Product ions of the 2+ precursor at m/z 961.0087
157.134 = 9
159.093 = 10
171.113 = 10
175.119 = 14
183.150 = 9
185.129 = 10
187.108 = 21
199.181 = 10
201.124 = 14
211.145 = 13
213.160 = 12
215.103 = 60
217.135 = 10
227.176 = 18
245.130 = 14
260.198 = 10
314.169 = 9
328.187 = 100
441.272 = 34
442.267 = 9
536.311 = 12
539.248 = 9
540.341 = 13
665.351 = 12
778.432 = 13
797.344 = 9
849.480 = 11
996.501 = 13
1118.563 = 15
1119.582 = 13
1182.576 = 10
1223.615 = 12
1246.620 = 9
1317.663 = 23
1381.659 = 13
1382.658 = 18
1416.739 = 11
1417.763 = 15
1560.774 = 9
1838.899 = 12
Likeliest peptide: DVILVAQGEM(+15.99)ALEEFLK
Probability correct: 0.80
Not ruled out: DVLLVAQGEM(+15.99)ALEEFLK, probability 0.20
Ion assignments, taking the likeliest candidate: {"b3": 328.187, "b2": 215.103, "b4": 441.272, "y12-CH4SO": 1317.663, "a2": 187.108, "y12 M+1": 1382.658, "int(IL)": 227.176, "y6": 778.432, "y12": 1381.659, "y8": 996.501, "b5": 540.341, "int(VI)": 213.160, "y5": 665.351, "y4": 536.311, "y13-CH4SO": 1416.739, "y7": 849.480, "int(IL-CO)": 199.181, "int(AL)": 185.129, "y2": 260.198, "y10": 1182.576, "int(VA)": 171.113, "int(AL-CO)": 157.134}

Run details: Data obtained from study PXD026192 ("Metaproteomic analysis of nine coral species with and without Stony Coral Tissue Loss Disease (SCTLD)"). Experimental condition: organism: Pseudodiploria clivosa; material: coral nubbin (tissue with skeleton). Protease: trypsin. Acquired on Orbitrap Fusion Lumos.